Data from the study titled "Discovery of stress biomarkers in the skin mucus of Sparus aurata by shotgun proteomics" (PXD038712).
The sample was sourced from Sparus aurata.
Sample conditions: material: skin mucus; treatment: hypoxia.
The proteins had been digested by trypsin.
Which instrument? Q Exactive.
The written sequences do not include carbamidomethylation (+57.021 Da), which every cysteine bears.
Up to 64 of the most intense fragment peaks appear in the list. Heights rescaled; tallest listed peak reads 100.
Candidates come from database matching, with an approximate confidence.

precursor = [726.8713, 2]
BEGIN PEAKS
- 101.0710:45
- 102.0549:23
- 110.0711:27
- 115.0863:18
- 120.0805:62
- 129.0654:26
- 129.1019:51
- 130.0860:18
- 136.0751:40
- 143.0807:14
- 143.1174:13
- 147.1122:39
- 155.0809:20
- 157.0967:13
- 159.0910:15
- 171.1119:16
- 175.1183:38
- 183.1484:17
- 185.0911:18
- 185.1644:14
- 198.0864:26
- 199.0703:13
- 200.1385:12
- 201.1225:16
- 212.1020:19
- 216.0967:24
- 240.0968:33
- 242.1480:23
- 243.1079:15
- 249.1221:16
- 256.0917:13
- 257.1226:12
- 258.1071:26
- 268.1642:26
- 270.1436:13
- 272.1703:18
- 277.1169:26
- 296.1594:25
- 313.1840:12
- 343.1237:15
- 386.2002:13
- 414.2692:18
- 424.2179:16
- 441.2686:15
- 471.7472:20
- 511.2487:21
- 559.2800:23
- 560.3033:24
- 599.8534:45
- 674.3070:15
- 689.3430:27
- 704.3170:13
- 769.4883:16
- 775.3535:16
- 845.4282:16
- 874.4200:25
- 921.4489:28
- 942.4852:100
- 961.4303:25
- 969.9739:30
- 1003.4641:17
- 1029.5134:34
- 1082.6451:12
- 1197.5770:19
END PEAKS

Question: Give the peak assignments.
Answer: [(101.0710, "imm Q"), (102.0549, "imm E"), (129.1019, "y1-18"), (130.0860, "y1-17"), (147.1122, "y1"), (155.0809, "a2"), (268.1642, "a3"), (296.1594, "b3"), (313.1840, "int AIQ"), (386.2002, "y3-18"), (424.2179, "b4"), (471.7472, "y9^2"), (511.2487, "b5"), (560.3033, "y5"), (689.3430, "y6"), (845.4282, "y8"), (942.4852, "y9"), (1029.5134, "y10")]

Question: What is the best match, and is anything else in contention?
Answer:
1) [Gln->pyro-Glu]-QAIQSPGVEGVQEK, probability 0.99

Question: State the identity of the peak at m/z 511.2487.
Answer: m/z 511.2487, ion b5, the first 5 residues (QAIQS), charge 1+.